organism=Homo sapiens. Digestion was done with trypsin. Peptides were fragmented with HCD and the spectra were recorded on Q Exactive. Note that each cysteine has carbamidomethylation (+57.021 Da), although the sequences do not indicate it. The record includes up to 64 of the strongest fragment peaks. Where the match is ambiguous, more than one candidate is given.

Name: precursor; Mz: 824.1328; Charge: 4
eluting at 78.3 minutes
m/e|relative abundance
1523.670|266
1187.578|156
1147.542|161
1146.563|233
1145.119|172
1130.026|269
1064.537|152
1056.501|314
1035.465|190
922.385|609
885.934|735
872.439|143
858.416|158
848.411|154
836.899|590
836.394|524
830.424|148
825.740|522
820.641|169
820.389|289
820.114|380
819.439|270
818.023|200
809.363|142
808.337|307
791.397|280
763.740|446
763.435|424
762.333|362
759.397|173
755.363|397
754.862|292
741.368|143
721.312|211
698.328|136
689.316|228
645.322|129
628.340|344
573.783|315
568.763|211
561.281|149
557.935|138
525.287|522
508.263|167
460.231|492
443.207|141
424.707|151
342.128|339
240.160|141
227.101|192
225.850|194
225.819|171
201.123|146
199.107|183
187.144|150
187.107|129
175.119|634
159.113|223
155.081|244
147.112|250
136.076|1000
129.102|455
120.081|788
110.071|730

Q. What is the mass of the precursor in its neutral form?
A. It comes to 3292.502 Da, via (m/z − 1.00728) × 4.

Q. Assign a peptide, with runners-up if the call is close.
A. RRPDHPDFDASTLYVPEDFLNSCTPGMR (near certain)

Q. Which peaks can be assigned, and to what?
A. 110.071 immonium H | 120.081 immonium F | 136.076 immonium Y | 155.081 int(PG) | 175.119 y1 | 199.107 int(TP) | 227.101 int(PE) | 342.128 int(PED) | 443.207 y4-17 | 460.231 y4 | 508.263 b4-17 | 525.287 b4 | 557.935 b14^3+ | 561.281 y5 | 568.763 b9^2+ | 645.322 b5-17 | 689.316 b12-18^2+ | 698.328 b12^2+ | 721.312 y6 | 754.862 b13^2+ | 755.363 b13^2+ M+1 | 759.397 b6 | 762.333 y13^2+ | 791.397 b20^3+ | 808.337 y7 | 836.394 b14^2+ | 836.899 b14^2+ M+1 | 858.416 b22^3+ | 885.934 b15^2+ | 922.385 y8 | 1035.465 y9 | 1056.501 b18^2+ | 1130.026 b19^2+ | 1523.670 y13